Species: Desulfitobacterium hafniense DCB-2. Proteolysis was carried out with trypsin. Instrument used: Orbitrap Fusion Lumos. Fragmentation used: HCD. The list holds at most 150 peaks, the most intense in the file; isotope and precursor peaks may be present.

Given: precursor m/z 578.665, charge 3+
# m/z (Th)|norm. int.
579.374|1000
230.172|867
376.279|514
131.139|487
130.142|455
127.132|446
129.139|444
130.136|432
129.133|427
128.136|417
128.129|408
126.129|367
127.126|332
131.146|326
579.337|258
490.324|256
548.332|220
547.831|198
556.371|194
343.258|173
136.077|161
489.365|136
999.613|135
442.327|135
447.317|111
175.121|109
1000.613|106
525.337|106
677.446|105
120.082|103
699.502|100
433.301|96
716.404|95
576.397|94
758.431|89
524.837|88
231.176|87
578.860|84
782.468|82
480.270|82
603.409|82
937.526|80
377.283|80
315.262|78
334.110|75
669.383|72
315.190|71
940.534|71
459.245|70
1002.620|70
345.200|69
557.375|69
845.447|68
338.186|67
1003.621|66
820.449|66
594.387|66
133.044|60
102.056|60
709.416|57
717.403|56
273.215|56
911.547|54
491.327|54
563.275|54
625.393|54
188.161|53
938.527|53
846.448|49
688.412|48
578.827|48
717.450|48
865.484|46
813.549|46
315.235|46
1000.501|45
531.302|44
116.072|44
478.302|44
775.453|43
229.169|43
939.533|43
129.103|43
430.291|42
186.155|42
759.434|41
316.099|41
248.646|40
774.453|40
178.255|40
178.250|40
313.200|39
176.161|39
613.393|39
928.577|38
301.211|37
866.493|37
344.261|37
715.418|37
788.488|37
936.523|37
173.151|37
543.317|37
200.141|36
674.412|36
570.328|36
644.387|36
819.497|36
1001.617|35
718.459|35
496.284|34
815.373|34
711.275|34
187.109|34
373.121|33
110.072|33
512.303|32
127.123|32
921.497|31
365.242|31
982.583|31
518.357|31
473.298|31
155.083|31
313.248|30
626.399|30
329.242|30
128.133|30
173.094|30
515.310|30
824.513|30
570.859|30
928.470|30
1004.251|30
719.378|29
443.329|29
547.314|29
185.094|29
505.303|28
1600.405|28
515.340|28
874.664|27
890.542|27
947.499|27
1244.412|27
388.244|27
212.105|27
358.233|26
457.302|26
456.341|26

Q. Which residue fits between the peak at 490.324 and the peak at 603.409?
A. The interval measures 113.085 and matches leucine or isoleucine (L/I), residue mass 113.084.

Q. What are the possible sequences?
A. (+229.16)-LVNC(+57.02)ETANLNK(+229.16)
Est. probability: 0.99

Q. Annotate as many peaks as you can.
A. {"376.279": "y1", "490.324": "y2", "603.409": "y3", "717.450": "y4", "788.488": "y5", "343.258": "b1", "442.327": "b2", "556.371": "b3", "716.404": "b4", "845.447": "b5", "473.298": "y2-NH3", "1000.501": "b7-NH3", "315.262": "a1", "688.412": "a4", "102.056": "imm E", "133.044": "imm C(cam)", "230.172": "tag ion", "126.129": "reporter ion", "127.123": "reporter ion", "127.126": "reporter ion", "127.132": "reporter ion", "128.129": "reporter ion", "128.133": "reporter ion", "128.136": "reporter ion", "129.133": "reporter ion", "129.139": "reporter ion", "130.136": "reporter ion", "130.142": "reporter ion", "131.139": "reporter ion", "131.146": "reporter ion", "231.176": "tag ion M+1", "344.261": "b1 M+1", "377.283": "y1 M+1", "443.329": "b2 M+1", "491.327": "y2 M+1", "557.375": "b3 M+1", "717.403": "b4 M+1", "718.459": "y4 M+1", "846.448": "b5 M+1"}